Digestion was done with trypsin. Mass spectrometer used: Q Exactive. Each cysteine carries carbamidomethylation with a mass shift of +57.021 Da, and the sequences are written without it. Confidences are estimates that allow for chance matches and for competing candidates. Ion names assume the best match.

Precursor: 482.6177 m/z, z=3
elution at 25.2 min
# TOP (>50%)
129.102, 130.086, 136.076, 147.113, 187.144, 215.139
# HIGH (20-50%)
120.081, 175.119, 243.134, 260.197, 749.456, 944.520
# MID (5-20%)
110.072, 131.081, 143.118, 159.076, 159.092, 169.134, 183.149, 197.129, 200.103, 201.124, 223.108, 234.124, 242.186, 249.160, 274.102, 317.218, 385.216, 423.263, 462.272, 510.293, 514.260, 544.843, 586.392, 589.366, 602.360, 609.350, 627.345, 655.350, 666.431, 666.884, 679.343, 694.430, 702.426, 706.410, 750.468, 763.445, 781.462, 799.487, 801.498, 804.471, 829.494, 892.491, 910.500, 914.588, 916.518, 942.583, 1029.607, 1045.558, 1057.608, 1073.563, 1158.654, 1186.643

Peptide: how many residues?
12 residues long.

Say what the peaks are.
147.113 = y1 +K, 260.197 = y2 +I, 423.263 = y3 +Y, 510.293 = y4 +S, 609.350 = y5 +V, 706.410 = y6 +P, 544.843 = y9 2+ +LRI, 602.360 = y10 2+ +D, 666.884 = y11 2+ +E, 243.134 = b2 +LE, 627.345 = b5 +DLR, 1186.643 = b10, 129.102 = y1-H2O, 130.086 = y1-NH3, 242.186 = y2-H2O, 801.498 = y7-H2O, 215.139 = a2, 1158.654 = a10, 169.134 = int. PV-CO, 197.129 = int. PV, 385.216 = int. DLR, 514.260 = int. EDLR, 136.076 = imm(Y)

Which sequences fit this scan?
1) LEDLRIPVSYIK	0.99

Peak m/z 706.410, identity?
What appears at m/z 706.410 is y6, namely the last 6 residues (PVSYIK), charge 1+.